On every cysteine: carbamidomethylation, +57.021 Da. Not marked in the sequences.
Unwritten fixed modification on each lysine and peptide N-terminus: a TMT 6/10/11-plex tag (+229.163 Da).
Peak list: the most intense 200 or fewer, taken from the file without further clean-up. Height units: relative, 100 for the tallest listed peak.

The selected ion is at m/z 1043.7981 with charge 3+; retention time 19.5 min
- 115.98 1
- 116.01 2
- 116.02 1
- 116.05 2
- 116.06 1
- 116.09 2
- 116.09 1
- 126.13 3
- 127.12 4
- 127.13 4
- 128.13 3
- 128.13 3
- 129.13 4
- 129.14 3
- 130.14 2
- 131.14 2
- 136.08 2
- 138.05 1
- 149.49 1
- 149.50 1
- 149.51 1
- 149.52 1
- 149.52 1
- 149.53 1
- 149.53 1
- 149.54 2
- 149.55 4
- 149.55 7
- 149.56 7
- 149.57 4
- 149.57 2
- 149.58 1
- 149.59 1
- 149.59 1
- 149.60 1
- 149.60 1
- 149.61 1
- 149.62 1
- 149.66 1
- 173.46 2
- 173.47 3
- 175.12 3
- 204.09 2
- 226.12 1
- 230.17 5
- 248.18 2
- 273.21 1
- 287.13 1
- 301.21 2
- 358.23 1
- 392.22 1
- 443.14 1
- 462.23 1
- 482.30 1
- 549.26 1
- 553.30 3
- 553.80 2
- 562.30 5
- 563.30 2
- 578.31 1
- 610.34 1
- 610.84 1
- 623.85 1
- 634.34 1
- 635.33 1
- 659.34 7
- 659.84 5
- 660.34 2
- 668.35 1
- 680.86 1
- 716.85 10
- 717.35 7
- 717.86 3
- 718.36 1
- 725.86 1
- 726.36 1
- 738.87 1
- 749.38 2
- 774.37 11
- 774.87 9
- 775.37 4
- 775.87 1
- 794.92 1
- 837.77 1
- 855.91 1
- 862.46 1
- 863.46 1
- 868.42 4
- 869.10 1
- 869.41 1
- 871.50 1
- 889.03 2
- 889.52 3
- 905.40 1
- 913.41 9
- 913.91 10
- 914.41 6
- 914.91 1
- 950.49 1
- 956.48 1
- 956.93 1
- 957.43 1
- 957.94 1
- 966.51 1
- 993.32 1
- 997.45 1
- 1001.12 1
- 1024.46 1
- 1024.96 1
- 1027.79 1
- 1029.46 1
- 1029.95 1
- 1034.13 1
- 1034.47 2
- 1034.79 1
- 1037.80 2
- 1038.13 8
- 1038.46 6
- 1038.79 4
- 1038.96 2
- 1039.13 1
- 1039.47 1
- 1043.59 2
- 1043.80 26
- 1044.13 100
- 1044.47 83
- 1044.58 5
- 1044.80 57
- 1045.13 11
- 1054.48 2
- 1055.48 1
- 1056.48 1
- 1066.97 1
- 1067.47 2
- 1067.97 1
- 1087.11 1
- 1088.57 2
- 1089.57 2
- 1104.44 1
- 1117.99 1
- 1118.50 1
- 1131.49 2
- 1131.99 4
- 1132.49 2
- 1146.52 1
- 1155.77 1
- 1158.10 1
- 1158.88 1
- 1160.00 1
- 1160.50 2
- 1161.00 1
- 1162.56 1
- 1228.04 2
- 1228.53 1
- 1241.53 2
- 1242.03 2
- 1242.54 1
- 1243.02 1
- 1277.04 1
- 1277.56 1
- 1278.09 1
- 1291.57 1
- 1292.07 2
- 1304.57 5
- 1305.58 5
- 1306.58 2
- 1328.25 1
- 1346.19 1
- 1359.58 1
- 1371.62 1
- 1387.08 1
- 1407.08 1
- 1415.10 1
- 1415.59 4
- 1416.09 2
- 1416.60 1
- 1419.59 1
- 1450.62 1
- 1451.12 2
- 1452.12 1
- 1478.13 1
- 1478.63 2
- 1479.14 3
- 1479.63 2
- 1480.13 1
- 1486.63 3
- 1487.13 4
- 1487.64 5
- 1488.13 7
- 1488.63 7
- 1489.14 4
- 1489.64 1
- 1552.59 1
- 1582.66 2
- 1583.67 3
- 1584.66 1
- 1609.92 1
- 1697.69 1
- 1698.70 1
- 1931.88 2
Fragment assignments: 175.12 is y1 +R; 462.23 is y4 +ASE; 549.26 is y5 +S; 868.42 is y8 +GYV; 1054.48 is y10 +GE; 1304.57 is y12 +SY; 1419.59 is y13 +D; 1582.66 is y14 +Y; 1697.69 is y15 +D; 1415.10 is y26^2; 301.21 is b1 +A; 358.23 is b2 +G; 578.31 is b4 +GY; 635.33 is b5 +G; 749.38 is b6 +N; 862.46 is b7 +L; 553.30 is b9^2 +SR; 659.34 is b11^2 +PD; 716.85 is b12^2 +D; 774.37 is b13^2 +D; 913.41 is b15^2 +YD; 956.93 is b16^2 +S; 1066.97 is b18^2 +YG; 1131.49 is b19^2 +E; 1160.00 is b20^2 +G; 1241.53 is b21^2 +Y; 1478.13 is b26^2; 287.13 is y2-NH3; 1088.57 is b9-NH3; 1029.46 is b17-H2O^2; 273.21 is a1; 1037.80 is p-H2O^3; 1038.13 is p-NH3^3; 1043.80 is p^3; 443.14 is int PDDD; 136.08 is imm Y; 230.17 is cleaved tag; 126.13 is tag reporter; 127.12 is tag reporter; 127.13 is tag reporter; 128.13 is tag reporter; 128.13 is tag reporter; 129.13 is tag reporter; 129.14 is tag reporter; 130.14 is tag reporter; 131.14 is tag reporter; 553.80 is b9^2 13C; 659.84 is b11^2 13C; 660.34 is b11^2 13C2; 717.35 is b12^2 13C; 717.86 is b12^2 13C2; 718.36 is b12^2 13C3; 774.87 is b13^2 13C; 775.37 is b13^2 13C2; 775.87 is b13^2 13C3; 863.46 is b7 13C; 869.41 is y8 13C; 913.91 is b15^2 13C; 914.41 is b15^2 13C2; 914.91 is b15^2 13C3; 957.43 is b16^2 13C; 1029.95 is b17-H2O^2 13C; 1038.46 is p-NH3^3 13C; 1038.79 is p-NH3^3 13C2; 1039.13 is p-NH3^3 13C3; 1055.48 is y10 13C; 1056.48 is y10 13C2; 1067.47 is b18^2 13C; 1067.97 is b18^2 13C2; 1089.57 is b9-NH3 13C; 1131.99 is b19^2 13C; 1132.49 is b19^2 13C2; 1160.50 is b20^2 13C; 1161.00 is b20^2 13C2; 1242.03 is b21^2 13C; 1242.54 is b21^2 13C2; 1305.58 is y12 13C; 1306.58 is y12 13C2; 1478.63 is b26^2 13C; 1479.14 is b26^2 13C2; 1479.63 is b26^2 13C3; 1583.67 is y14 13C; 1584.66 is y14 13C2; 1698.70 is y15 13C
Best match: AGGYGNLSRPDDDYDSYGEGYVSASER, 0.99
Monoisotopic mass: 3128.3798 Da
Error: -2.3 ppm
Intensity explained: 37%
Protein match: Exocyst complex component Sec8 (CTHT_0061930, G0SE01)
Measured neutral mass: 3128.372 Da
Residues the ladder does not order: G3-Y4, S8-R9, P10-D11, A24-E26

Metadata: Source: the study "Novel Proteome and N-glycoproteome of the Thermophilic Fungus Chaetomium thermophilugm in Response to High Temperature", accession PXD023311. The analysed material came from Thermochaetoides thermophila. Sample details: strain: CGMCC 3.17990; material: mycelium; medium: CCM medium; time: 3 days growth; temperature: 30, 50 and 55 °C mixed in one TMT set; fraction: 2. Digested with trypsin. Acquisition: HCD on Q Exactive Plus.